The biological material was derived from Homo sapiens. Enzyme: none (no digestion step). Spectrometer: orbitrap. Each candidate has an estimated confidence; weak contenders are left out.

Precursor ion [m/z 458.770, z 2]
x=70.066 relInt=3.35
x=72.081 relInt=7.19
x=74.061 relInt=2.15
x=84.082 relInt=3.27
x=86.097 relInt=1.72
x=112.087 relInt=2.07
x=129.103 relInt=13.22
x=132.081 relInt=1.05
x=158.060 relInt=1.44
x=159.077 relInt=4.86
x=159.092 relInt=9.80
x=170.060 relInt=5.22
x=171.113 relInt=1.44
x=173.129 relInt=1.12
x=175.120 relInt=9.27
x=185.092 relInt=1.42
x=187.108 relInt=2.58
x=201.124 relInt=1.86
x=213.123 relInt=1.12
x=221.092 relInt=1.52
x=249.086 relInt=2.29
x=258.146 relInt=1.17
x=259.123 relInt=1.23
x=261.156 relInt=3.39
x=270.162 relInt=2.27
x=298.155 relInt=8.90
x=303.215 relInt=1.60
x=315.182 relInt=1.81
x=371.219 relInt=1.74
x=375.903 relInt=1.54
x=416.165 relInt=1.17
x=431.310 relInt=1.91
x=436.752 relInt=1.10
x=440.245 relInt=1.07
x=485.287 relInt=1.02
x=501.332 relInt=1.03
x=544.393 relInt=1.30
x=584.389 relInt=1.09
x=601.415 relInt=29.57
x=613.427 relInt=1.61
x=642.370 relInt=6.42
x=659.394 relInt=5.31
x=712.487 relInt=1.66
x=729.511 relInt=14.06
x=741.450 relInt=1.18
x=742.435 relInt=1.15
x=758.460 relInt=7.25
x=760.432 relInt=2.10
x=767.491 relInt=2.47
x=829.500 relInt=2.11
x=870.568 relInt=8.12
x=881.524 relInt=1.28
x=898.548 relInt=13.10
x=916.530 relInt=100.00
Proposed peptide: SAVGTIGRR, very strong, 98%
PTMs: none | Formula: C37H69N15O12 | Theoretical neutral mass: 915.5250 Da | Intensity explained: 50% | Bonds covered: 5 of 8 | Measured neutral mass: 915.525 Da | Stretches of unproven order: G4-T5, I6-R8
Peak identities: 175.120 y1 +R | 501.332 y4 +IGR | 659.394 y6 +GT | 758.460 y7 +V | 829.500 y8 +A | 159.077 b2 +SA | 258.146 b3 +V | 742.435 b8 | 371.219 y3-17 | 642.370 y6-17 | 741.450 y7-17 | 916.530 prec | 72.081 imm V | 74.061 imm T | 86.097 imm L/I | 112.087 imm R-17